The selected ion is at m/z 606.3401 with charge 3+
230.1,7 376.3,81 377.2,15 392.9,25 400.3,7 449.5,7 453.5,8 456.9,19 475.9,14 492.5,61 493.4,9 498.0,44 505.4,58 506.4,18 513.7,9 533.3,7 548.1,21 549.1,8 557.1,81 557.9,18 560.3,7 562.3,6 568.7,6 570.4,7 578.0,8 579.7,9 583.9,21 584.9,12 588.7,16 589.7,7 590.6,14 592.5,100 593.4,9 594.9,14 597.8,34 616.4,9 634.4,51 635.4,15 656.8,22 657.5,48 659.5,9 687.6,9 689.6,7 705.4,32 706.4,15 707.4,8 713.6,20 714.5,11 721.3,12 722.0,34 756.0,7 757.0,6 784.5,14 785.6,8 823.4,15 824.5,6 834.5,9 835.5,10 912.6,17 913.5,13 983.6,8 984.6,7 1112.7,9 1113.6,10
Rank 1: (+229.16)-VADVVAQAEAEEK(+229.16)
Confidence: 99%
Mods: a TMT 6/10/11-plex tag on the N-terminus and a TMT 6/10/11-plex tag on K13
Theoretical neutral mass: 1815.9984 Da
Precursor error: +0.0 ppm
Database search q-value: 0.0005
From protein: Torsin-4A (Tor4a, Q8BH02)
Order not shown by the fragments: V1-A2, D3-V5
Identified fragments: 376.3 [y1], 377.2 [y1 isotope], 392.9 [b6^2+], 400.3 [b2], 453.5 [y6^2+], 456.9 [b7^2+], 492.5 [b8^2+], 505.4 [y2], 506.4 [y2 isotope], 548.1 [b9-H2O^2+], 557.1 [b9^2+], 592.5 [b10^2+], 616.4 [y3-H2O], 634.4 [y3], 635.4 [y3 isotope], 656.8 [b11^2+], 705.4 [y4], 706.4 [y4 isotope], 713.6 [b5], 714.5 [b5 isotope], 721.3 [b12^2+], 784.5 [b6], 785.6 [b6 isotope], 834.5 [y5], 912.6 [b7], 983.6 [b8], 1112.7 [b9]

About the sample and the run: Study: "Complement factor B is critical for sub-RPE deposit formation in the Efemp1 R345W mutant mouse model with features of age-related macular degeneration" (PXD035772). Sample: Mus musculus. The enzyme used for digestion was trypsin. MS instrument: Orbitrap Fusion Lumos | fragmentation: CID. Expect fragment mass errors of up to 0.5 m/z.